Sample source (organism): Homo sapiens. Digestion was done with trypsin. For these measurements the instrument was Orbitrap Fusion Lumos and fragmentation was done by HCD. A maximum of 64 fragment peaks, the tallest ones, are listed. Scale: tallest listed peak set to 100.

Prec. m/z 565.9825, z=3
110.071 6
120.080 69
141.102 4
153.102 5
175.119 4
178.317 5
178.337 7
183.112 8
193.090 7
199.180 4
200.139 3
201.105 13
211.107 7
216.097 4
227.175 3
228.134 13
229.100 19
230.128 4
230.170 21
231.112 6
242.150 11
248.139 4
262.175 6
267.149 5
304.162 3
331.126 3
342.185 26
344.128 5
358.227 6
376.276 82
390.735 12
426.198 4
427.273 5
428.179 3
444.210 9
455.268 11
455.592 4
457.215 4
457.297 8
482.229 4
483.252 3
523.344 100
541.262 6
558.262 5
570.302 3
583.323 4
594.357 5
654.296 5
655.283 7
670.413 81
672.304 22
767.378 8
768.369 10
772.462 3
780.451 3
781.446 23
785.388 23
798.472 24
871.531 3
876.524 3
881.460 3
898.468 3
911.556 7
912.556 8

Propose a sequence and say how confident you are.
- LNTDPMLLQFFK[TMT6plex]: 99%

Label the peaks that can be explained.
immonium F (120.080); int(LL-CO) (199.180); a(2) (200.139); int(PM-CO) (201.105); b(2)-NH3 (211.107); int(NT) (216.097); int(LL) (227.175); b(2) (228.134); int(PM) (229.100); tag ion (230.170); int(LQ) (242.150); y(2)(2+) (262.175); int(NTD) (331.126); int(PML) (342.185); int(DPM) (344.128); y(1) (376.276); b(4)-H2O (426.198); int(NTDP) (428.179); b(4) (444.210); int(PMLL) (455.268); int(DPML) (457.215); y(2) (523.344); b(5) (541.262); b(6)-H2O (654.296); b(6)-NH3 (655.283); y(3) (670.413); b(6) (672.304); b(7)-H2O (767.378); y(4)-NH3 (781.446); b(7) (785.388); y(4) (798.472); b(8) (898.468); y(5) (911.556); y(5) 13C (912.556)

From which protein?
Ubiquitin carboxyl-terminal hydrolase 7 (USP7, Q93009), residues 830 to 841.

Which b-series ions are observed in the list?
b2, b4, b5, b6, b7 and b8.

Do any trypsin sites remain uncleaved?
The peptide contains none.